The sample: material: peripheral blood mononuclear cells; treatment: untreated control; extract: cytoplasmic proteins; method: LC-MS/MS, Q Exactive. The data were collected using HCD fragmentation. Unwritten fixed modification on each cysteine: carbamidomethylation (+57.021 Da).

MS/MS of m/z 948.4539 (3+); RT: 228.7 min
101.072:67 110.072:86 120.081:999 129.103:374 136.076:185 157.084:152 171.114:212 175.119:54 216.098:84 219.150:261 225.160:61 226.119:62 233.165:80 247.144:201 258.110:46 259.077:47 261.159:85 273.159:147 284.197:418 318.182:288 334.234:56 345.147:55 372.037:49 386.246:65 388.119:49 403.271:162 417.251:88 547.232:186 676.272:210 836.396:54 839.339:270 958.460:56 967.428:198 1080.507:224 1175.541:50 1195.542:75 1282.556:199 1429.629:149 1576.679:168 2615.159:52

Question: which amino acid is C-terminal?
It is proline (P).

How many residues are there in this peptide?
23 amino acid residues.

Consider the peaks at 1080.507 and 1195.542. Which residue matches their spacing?
Observed difference: 115.035. Matching residue: aspartate (D). Residue mass: 115.027.

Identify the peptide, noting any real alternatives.
LGLFVFSQEM[+15.9949]VFFSDLKYECRDP
Reliability: confident, 99%

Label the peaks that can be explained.
101.072 imm(Q), 120.081 imm(F), 136.076 imm(Y), 171.114 b2, 216.098 int SQ, 219.150 int FV-CO, 233.165 int LF-CO, 247.144 int FV, 258.110 int QE, 261.159 int LF, 284.197 b3, 318.182 int GLF, 417.251 int GLFV, 547.232 y4, 676.272 y5, 839.339 y6, 967.428 y7, 1080.507 y8, 1195.542 y9, 1282.556 y10, 1429.629 y11, 1576.679 y12

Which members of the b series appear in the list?
b2 and b3.

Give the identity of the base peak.
The ion at m/z 120.081 is imm(F), corresponding to the immonium ion of phenylalanine.

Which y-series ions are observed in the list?
y4, y5, y6, y7, y8, y9, y10, y11 and y12.

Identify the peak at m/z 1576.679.
The annotation at m/z 1576.679 is y12, which stands for the last 12 residues (FFSDLKYECRDP), charge 1+.